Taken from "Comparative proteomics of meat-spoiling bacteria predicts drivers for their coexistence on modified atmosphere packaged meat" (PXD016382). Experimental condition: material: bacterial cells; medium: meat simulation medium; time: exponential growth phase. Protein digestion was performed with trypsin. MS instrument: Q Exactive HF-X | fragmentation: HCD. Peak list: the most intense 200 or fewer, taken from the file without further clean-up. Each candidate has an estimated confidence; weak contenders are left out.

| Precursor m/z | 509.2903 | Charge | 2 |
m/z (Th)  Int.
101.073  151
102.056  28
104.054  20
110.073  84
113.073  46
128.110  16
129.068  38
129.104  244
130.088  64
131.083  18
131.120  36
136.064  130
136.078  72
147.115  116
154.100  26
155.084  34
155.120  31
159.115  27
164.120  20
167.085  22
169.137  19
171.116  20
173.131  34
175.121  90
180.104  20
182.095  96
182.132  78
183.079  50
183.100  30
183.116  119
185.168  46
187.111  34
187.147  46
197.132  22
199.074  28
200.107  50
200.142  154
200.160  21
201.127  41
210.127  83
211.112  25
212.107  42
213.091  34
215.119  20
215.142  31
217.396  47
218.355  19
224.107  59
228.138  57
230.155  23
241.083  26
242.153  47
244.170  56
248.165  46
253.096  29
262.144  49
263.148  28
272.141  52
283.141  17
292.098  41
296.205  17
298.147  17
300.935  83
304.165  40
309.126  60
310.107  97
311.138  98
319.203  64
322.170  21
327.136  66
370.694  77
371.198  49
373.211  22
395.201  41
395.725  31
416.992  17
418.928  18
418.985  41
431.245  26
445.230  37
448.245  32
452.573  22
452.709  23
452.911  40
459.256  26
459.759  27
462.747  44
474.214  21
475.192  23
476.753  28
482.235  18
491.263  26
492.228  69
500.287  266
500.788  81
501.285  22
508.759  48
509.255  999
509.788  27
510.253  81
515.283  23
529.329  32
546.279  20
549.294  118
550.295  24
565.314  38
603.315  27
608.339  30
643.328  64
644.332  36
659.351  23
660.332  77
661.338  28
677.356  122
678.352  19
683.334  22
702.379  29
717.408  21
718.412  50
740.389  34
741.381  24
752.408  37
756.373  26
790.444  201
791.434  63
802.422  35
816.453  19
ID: QVIQTEATK
Probability: 99%
PTMs: none; Chemical formula: C43H76N12O16; Cleavages seen: 7 of 8; Protein match: Large ribosomal subunit protein bL32 (rpmF, A0A2X0QYN1); Position in protein: 52-60; Residues the ladder does not order: Q1-V2
Annotated peaks: p-H2O++ = 500.287, y1-H2O = 129.104, y7 = 790.444, a2 = 200.142, a1 = 101.073, y6 = 677.356, y5 = 549.294, y1 = 147.115, b2-H2O = 210.127, p-H2O++ isotope = 500.788, y6-NH3 = 660.332, y1-NH3 = 130.088, y3 = 319.203, b2 = 228.138, y2 = 248.165, b7-H2O = 752.408, y4 = 448.245, y7++ = 395.725, y6-NH3 isotope = 661.338, E immonium = 102.056, b2-NH3 = 211.112, y5 isotope = 550.295, y6-H2O = 659.351, y2-H2O = 230.155, p-H2O++ 2nd isotope = 501.285